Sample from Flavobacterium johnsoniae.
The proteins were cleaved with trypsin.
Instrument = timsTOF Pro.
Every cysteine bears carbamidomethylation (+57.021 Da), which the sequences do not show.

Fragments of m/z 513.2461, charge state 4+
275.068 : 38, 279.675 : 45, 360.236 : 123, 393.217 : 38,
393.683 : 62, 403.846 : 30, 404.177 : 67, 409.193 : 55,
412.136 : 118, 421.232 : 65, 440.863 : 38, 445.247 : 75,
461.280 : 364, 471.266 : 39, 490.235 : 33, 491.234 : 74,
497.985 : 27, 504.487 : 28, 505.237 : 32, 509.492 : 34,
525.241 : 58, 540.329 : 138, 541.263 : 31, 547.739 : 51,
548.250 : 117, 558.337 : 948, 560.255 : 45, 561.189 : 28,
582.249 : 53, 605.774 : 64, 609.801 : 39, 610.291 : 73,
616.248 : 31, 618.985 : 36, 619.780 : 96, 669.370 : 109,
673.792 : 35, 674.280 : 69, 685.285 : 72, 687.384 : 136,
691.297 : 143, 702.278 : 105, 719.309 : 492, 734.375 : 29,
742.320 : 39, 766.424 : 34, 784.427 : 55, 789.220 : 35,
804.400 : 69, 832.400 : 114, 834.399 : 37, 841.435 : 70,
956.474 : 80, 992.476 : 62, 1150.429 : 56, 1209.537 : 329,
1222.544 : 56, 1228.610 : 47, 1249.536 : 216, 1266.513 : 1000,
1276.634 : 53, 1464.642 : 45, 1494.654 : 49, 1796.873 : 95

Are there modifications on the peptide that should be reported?
No modification to report.

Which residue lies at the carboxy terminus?
Arginine, R.

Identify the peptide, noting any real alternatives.
CGGHLGHIFDDGPEPTGKR - 99%

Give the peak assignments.
| m/z | ion |
|---|---|
| 279.675 | y5²⁺ |
| 360.236 | y3 |
| 403.846 | b11³⁺ |
| 412.136 | b4 |
| 421.232 | y8²⁺ |
| 461.280 | y4 |
| 490.235 | b9²⁺ |
| 540.329 | y5-H2O |
| 547.739 | b10²⁺ |
| 558.337 | y5 |
| 582.249 | b6 |
| 609.801 | y11²⁺ |
| 669.370 | y6-H2O |
| 687.384 | y6 |
| 719.309 | b7 |
| 766.424 | y7-H2O |
| 784.427 | y7 |
| 804.400 | a8 |
| 832.400 | b8 |
| 956.474 | y9 |
| 1266.513 | b12 |

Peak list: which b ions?
b4, b6, b7, b8, b9, b10, b11 and b12.

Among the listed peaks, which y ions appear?
y3, y4, y5, y6, y7, y8, y9 and y11.